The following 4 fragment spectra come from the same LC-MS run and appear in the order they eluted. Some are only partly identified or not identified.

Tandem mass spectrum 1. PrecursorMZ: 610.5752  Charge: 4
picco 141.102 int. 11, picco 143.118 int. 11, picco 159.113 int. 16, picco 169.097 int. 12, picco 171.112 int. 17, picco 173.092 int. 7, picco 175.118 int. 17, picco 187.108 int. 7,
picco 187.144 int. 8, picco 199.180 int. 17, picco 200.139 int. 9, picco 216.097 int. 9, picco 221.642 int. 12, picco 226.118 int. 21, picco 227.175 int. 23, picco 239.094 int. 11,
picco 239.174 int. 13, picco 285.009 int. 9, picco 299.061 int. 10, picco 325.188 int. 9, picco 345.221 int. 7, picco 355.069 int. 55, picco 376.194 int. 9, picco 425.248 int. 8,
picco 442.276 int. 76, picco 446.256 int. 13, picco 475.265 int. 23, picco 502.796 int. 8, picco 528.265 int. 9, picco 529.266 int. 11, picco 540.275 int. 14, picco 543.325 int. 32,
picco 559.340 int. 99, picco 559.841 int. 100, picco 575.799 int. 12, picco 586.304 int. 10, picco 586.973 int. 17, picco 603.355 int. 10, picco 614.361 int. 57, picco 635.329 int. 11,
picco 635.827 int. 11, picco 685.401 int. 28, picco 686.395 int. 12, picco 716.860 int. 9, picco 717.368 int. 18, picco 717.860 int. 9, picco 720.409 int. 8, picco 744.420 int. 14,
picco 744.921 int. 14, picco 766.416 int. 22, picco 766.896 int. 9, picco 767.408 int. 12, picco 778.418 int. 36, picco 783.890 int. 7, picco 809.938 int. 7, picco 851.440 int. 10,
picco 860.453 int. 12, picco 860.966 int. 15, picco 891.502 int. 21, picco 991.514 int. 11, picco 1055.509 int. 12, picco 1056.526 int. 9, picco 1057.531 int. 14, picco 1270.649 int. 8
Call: VANTSTQTMGPR[+28.0313]PAAAATAATPAVR (30%); something unlisted (70%)
Annotation:
picco 141.102 int. 11 <none>, picco 143.118 int. 11 <a(2)>, picco 159.113 int. 16 <none>, picco 169.097 int. 12 <none>, picco 171.112 int. 17 <b(2)>, picco 173.092 int. 7 <none>, picco 175.118 int. 17 <y(1)>, picco 187.108 int. 7 <none>,
picco 187.144 int. 8 <none>, picco 199.180 int. 17 <none>, picco 200.139 int. 9 <none>, picco 216.097 int. 9 <none>, picco 221.642 int. 12 <y(4)++>, picco 226.118 int. 21 <none>, picco 227.175 int. 23 <none>, picco 239.094 int. 11 <none>,
picco 239.174 int. 13 <none>, picco 285.009 int. 9 <none>, picco 299.061 int. 10 <none>, picco 325.188 int. 9 <none>, picco 345.221 int. 7 <y(3)>, picco 355.069 int. 55 <none>, picco 376.194 int. 9 <none>, picco 425.248 int. 8 <y(4)-NH3>,
picco 442.276 int. 76 <y(4)>, picco 446.256 int. 13 <none>, picco 475.265 int. 23 <none>, picco 502.796 int. 8 <none>, picco 528.265 int. 9 <none>, picco 529.266 int. 11 <none>, picco 540.275 int. 14 <none>, picco 543.325 int. 32 <y(5)>,
picco 559.340 int. 99 <none>, picco 559.841 int. 100 <none>, picco 575.799 int. 12 <none>, picco 586.304 int. 10 <none>, picco 586.973 int. 17 <none>, picco 603.355 int. 10 <none>, picco 614.361 int. 57 <y(6)>, picco 635.329 int. 11 <none>,
picco 635.827 int. 11 <none>, picco 685.401 int. 28 <y(7)>, picco 686.395 int. 12 <none>, picco 716.860 int. 9 <none>, picco 717.368 int. 18 <none>, picco 717.860 int. 9 <none>, picco 720.409 int. 8 <none>, picco 744.420 int. 14 <y(16)-H2O++>,
picco 744.921 int. 14 <y(16)-NH3++>, picco 766.416 int. 22 <none>, picco 766.896 int. 9 <none>, picco 767.408 int. 12 <none>, picco 778.418 int. 36 <none>, picco 783.890 int. 7 <none>, picco 809.938 int. 7 <y(17)-H2O++>, picco 851.440 int. 10 <none>,
picco 860.453 int. 12 <none>, picco 860.966 int. 15 <y(18)-NH3++>, picco 891.502 int. 21 <none>, picco 991.514 int. 11 <none>, picco 1055.509 int. 12 <none>, picco 1056.526 int. 9 <none>, picco 1057.531 int. 14 <none>, picco 1270.649 int. 8 <none>

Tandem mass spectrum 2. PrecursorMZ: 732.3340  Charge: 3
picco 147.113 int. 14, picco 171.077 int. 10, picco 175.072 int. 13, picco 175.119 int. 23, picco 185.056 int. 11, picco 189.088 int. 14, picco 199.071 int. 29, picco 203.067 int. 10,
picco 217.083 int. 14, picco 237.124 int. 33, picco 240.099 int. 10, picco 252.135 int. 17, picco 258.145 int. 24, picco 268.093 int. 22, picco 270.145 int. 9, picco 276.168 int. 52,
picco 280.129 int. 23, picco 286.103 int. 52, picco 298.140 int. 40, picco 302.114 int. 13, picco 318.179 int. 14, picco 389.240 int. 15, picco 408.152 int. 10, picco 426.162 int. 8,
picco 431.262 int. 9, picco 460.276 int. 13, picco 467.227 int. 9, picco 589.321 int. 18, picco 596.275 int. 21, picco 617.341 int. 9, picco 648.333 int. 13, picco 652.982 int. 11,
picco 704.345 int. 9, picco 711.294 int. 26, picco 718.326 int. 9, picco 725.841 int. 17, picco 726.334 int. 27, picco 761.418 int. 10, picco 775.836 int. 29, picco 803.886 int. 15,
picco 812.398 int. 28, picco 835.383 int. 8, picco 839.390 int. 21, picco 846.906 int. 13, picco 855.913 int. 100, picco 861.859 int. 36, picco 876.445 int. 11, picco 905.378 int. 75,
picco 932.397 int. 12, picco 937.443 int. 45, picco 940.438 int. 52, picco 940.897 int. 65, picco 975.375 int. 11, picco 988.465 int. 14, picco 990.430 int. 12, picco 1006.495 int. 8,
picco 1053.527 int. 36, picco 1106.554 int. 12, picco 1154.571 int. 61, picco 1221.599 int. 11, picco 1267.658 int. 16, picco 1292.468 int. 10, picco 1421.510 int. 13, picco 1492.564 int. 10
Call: QGEDNSITQDTEDLEKDTR with an M+1 precursor (90%)
Calculated monoisotopic mass: 2192.9669 Da
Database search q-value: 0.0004
Protein's organism: Rattus norvegicus
Annotation:
picco 147.113 int. 14 <none>, picco 171.077 int. 10 <none>, picco 175.072 int. 13 <none>, picco 175.119 int. 23 <y(1)>, picco 185.056 int. 11 <none>, picco 189.088 int. 14 <none>, picco 199.071 int. 29 <none>, picco 203.067 int. 10 <none>,
picco 217.083 int. 14 <none>, picco 237.124 int. 33 <none>, picco 240.099 int. 10 <none>, picco 252.135 int. 17 <none>, picco 258.145 int. 24 <none>, picco 268.093 int. 22 <none>, picco 270.145 int. 9 <none>, picco 276.168 int. 52 <y(2)>,
picco 280.129 int. 23 <none>, picco 286.103 int. 52 <none>, picco 298.140 int. 40 <none>, picco 302.114 int. 13 <none>, picco 318.179 int. 14 <none>, picco 389.240 int. 15 <none>, picco 408.152 int. 10 <none>, picco 426.162 int. 8 <none>,
picco 431.262 int. 9 <none>, picco 460.276 int. 13 <none>, picco 467.227 int. 9 <none>, picco 589.321 int. 18 <none>, picco 596.275 int. 21 <none>, picco 617.341 int. 9 <none>, picco 648.333 int. 13 <y(5)>, picco 652.982 int. 11 <none>,
picco 704.345 int. 9 <none>, picco 711.294 int. 26 <none>, picco 718.326 int. 9 <none>, picco 725.841 int. 17 <y(12)++>, picco 726.334 int. 27 <none>, picco 761.418 int. 10 <y(6)>, picco 775.836 int. 29 <none>, picco 803.886 int. 15 <none>,
picco 812.398 int. 28 <none>, picco 835.383 int. 8 <none>, picco 839.390 int. 21 <none>, picco 846.906 int. 13 <none>, picco 855.913 int. 100 <none>, picco 861.859 int. 36 <none>, picco 876.445 int. 11 <y(7)>, picco 905.378 int. 75 <none>,
picco 932.397 int. 12 <none>, picco 937.443 int. 45 <none>, picco 940.438 int. 52 <y(16)++>, picco 940.897 int. 65 <none>, picco 975.375 int. 11 <none>, picco 988.465 int. 14 <y(8)-NH3>, picco 990.430 int. 12 <none>, picco 1006.495 int. 8 <none>,
picco 1053.527 int. 36 <none>, picco 1106.554 int. 12 <none>, picco 1154.571 int. 61 <none>, picco 1221.599 int. 11 <none>, picco 1267.658 int. 16 <none>, picco 1292.468 int. 10 <none>, picco 1421.510 int. 13 <none>, picco 1492.564 int. 10 <none>

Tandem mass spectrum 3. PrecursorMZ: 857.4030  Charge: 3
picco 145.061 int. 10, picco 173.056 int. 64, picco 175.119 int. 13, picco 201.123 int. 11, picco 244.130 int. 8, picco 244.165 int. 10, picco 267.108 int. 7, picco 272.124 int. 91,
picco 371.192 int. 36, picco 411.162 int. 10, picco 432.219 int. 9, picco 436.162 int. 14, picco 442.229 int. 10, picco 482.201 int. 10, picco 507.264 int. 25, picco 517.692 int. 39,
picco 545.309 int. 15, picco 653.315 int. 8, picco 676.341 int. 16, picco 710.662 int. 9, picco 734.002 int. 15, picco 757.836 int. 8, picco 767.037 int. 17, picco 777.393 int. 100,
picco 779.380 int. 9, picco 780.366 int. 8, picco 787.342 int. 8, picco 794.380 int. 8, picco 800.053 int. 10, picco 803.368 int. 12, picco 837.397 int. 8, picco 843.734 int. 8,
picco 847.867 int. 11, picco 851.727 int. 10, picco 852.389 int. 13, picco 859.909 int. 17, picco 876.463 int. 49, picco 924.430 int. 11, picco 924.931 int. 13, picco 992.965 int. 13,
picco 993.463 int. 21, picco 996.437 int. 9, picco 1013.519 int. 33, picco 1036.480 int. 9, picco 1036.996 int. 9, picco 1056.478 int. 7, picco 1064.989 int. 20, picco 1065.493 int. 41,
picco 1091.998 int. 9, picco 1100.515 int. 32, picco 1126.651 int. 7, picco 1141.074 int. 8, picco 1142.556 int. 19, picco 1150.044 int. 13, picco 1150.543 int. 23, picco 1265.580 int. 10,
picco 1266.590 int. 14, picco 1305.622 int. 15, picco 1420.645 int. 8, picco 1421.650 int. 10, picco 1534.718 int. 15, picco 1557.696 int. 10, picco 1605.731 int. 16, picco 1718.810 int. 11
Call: [+43.0058]-EVVAGSHELGQDYEHVTMLQER (90%)
Calculated monoisotopic mass: 2569.1867 Da
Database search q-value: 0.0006
Protein's organism: Rattus norvegicus
Annotation:
picco 145.061 int. 10 <a(1)>, picco 173.056 int. 64 <b(1)>, picco 175.119 int. 13 <y(1)>, picco 201.123 int. 11 <int(VT)>, picco 244.130 int. 8 <a(2)>, picco 244.165 int. 10 <none>, picco 267.108 int. 7 <int(HE)>, picco 272.124 int. 91 <b(2)>,
picco 371.192 int. 36 <b(3)>, picco 411.162 int. 10 <int(GSHE)>, picco 432.219 int. 9 <y(3)>, picco 436.162 int. 14 <none>, picco 442.229 int. 10 <b(4)>, picco 482.201 int. 10 <none>, picco 507.264 int. 25 <y(8)++>, picco 517.692 int. 39 <none>,
picco 545.309 int. 15 <y(4)>, picco 653.315 int. 8 <y(10)++>, picco 676.341 int. 16 <y(5)>, picco 710.662 int. 9 <none>, picco 734.002 int. 15 <y(19)+++>, picco 757.836 int. 8 <none>, picco 767.037 int. 17 <none>, picco 777.393 int. 100 <y(6)>,
picco 779.380 int. 9 <none>, picco 780.366 int. 8 <none>, picco 787.342 int. 8 <none>, picco 794.380 int. 8 <none>, picco 800.053 int. 10 <y(21)+++>, picco 803.368 int. 12 <y(13)++>, picco 837.397 int. 8 <none>, picco 843.734 int. 8 <none>,
picco 847.867 int. 11 <b(15)++>, picco 851.727 int. 10 <prec-NH3+++>, picco 852.389 int. 13 <b(8)>, picco 859.909 int. 17 <y(14)++>, picco 876.463 int. 49 <y(7)>, picco 924.430 int. 11 <y(15)++>, picco 924.931 int. 13 <y(15)++ iso1>, picco 992.965 int. 13 <y(16)++>,
picco 993.463 int. 21 <y(16)++ iso1>, picco 996.437 int. 9 <none>, picco 1013.519 int. 33 <y(8)>, picco 1036.480 int. 9 <y(17)++>, picco 1036.996 int. 9 <none>, picco 1056.478 int. 7 <y(18)-NH3++>, picco 1064.989 int. 20 <y(18)++>, picco 1065.493 int. 41 <y(18)++ iso1>,
picco 1091.998 int. 9 <y(19)-NH3++>, picco 1100.515 int. 32 <y(19)++>, picco 1126.651 int. 7 <none>, picco 1141.074 int. 8 <none>, picco 1142.556 int. 19 <y(9)>, picco 1150.044 int. 13 <y(20)++>, picco 1150.543 int. 23 <b(11)>, picco 1265.580 int. 10 <b(12)>,
picco 1266.590 int. 14 <b(12) iso1>, picco 1305.622 int. 15 <y(10)>, picco 1420.645 int. 8 <y(11)>, picco 1421.650 int. 10 <y(11) iso1>, picco 1534.718 int. 15 <none>, picco 1557.696 int. 10 <b(14)>, picco 1605.731 int. 16 <y(13)>, picco 1718.810 int. 11 <y(14)>

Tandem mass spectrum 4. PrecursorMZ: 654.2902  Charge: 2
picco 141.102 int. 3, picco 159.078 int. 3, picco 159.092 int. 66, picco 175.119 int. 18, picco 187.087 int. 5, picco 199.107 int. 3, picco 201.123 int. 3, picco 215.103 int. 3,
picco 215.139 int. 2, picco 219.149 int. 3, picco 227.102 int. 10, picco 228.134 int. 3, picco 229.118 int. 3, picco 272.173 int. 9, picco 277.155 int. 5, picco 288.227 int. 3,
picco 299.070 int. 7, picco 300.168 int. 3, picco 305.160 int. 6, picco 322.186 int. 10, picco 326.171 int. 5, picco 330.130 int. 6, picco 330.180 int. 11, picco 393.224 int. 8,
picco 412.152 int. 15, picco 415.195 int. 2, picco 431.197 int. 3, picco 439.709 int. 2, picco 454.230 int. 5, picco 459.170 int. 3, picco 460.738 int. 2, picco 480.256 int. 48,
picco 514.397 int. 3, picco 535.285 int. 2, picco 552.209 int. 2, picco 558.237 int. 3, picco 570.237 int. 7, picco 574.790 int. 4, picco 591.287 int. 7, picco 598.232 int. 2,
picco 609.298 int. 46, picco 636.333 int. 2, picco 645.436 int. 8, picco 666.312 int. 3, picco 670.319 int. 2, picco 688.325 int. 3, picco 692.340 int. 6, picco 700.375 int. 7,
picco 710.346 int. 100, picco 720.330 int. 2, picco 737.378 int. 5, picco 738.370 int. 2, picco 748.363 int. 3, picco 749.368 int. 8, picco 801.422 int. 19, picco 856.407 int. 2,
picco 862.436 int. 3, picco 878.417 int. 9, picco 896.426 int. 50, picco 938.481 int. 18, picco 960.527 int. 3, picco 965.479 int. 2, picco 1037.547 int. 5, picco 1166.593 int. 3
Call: FC[+47.9847]IWTESAFR (90%)
Calculated monoisotopic mass: 1306.5652 Da
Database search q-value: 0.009
Annotation:
picco 141.102 int. 3 <none>, picco 159.078 int. 3 <none>, picco 159.092 int. 66 <immonium W>, picco 175.119 int. 18 <y(1)>, picco 187.087 int. 5 <none>, picco 199.107 int. 3 <none>, picco 201.123 int. 3 <none>, picco 215.103 int. 3 <none>,
picco 215.139 int. 2 <none>, picco 219.149 int. 3 <none>, picco 227.102 int. 10 <none>, picco 228.134 int. 3 <none>, picco 229.118 int. 3 <none>, picco 272.173 int. 9 <int(IW-CO)>, picco 277.155 int. 5 <none>, picco 288.227 int. 3 <none>,
picco 299.070 int. 7 <b(2)>, picco 300.168 int. 3 <int(IW)>, picco 305.160 int. 6 <y(2)-NH3>, picco 322.186 int. 10 <y(2)>, picco 326.171 int. 5 <none>, picco 330.130 int. 6 <none>, picco 330.180 int. 11 <none>, picco 393.224 int. 8 <y(3)>,
picco 412.152 int. 15 <b(3)>, picco 415.195 int. 2 <none>, picco 431.197 int. 3 <none>, picco 439.709 int. 2 <y(7)-H2O++>, picco 454.230 int. 5 <none>, picco 459.170 int. 3 <none>, picco 460.738 int. 2 <none>, picco 480.256 int. 48 <y(4)>,
picco 514.397 int. 3 <none>, picco 535.285 int. 2 <none>, picco 552.209 int. 2 <int(C[+47.9847]IWT)>, picco 558.237 int. 3 <none>, picco 570.237 int. 7 <a(4)>, picco 574.790 int. 4 <none>, picco 591.287 int. 7 <y(5)-H2O>, picco 598.232 int. 2 <b(4)>,
picco 609.298 int. 46 <y(5)>, picco 636.333 int. 2 <none>, picco 645.436 int. 8 <none>, picco 666.312 int. 3 <none>, picco 670.319 int. 2 <none>, picco 688.325 int. 3 <none>, picco 692.340 int. 6 <y(6)-H2O>, picco 700.375 int. 7 <none>,
picco 710.346 int. 100 <y(6)>, picco 720.330 int. 2 <none>, picco 737.378 int. 5 <none>, picco 738.370 int. 2 <none>, picco 748.363 int. 3 <none>, picco 749.368 int. 8 <none>, picco 801.422 int. 19 <none>, picco 856.407 int. 2 <none>,
picco 862.436 int. 3 <none>, picco 878.417 int. 9 <y(7)-H2O>, picco 896.426 int. 50 <y(7)>, picco 938.481 int. 18 <none>, picco 960.527 int. 3 <none>, picco 965.479 int. 2 <none>, picco 1037.547 int. 5 <none>, picco 1166.593 int. 3 <none>

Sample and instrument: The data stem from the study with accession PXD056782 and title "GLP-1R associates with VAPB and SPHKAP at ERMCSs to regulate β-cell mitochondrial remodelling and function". Material from Rattus norvegicus was analysed. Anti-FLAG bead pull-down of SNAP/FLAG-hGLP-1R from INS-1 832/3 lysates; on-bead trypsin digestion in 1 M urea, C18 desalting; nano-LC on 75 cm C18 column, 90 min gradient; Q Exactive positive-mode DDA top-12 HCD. Digestion: trypsin. For these measurements the instrument was Q Exactive and fragmentation was done by HCD.